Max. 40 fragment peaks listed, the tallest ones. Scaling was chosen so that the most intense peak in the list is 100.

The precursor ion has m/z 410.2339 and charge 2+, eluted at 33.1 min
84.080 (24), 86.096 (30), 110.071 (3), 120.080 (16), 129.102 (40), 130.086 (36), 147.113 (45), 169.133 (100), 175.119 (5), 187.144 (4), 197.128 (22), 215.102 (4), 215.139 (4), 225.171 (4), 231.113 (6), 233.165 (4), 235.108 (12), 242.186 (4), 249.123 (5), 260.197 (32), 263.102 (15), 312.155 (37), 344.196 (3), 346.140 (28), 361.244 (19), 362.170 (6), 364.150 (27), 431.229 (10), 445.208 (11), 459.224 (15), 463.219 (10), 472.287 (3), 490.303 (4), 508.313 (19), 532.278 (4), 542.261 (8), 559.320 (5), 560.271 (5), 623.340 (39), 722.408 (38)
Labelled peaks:
ion	m/z
y1 +K	147.113
y2 +L	260.197
y3 +T	361.244
y4 +F	508.313
y5 +D	623.340
y6 +V	722.408
b2 +PV	197.128
b3 +D	312.155
b4 +F	459.224
b5 +T	560.271
y1-H2O	129.102
y1-NH3	130.086
y2-H2O	242.186
y4-H2O	490.303
b5-H2O	542.261
a2	169.133
a4	431.229
a5	532.278
internal TL-CO	187.144
internal VD	215.102
internal TL	215.139
internal FT-H2O	231.113
internal DF-CO	235.108
internal FT	249.123
internal DF	263.102
internal DFT-H2O	346.140
internal VDF	362.170
internal DFT	364.150
internal VDFT	463.219
imm(K-NH3)	84.080
imm(L/I)	86.096
imm(F)	120.080
Top hit: PVDFTLK
ID confidence: 0.99
PTMs: none | Error: -0.7 ppm | Intensity explained: 95% | Bonds covered: 6 of 6 | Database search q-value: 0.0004 | Precursor neutral mass: 818.453 Da | Residues the ladder does not order: none

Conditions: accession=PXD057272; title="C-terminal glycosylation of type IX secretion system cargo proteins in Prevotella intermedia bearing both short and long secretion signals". The sample was taken from Prevotella intermedia ATCC 25611 = DSM 20706. Recorded for this sample: strain: ATCC 25611; medium: brain-heart infusion and tryptic soy broth with hemin, vitamin K and cysteine; time: 24 h growth. enzyme=trypsin. The peptides were measured on Orbitrap Fusion Lumos.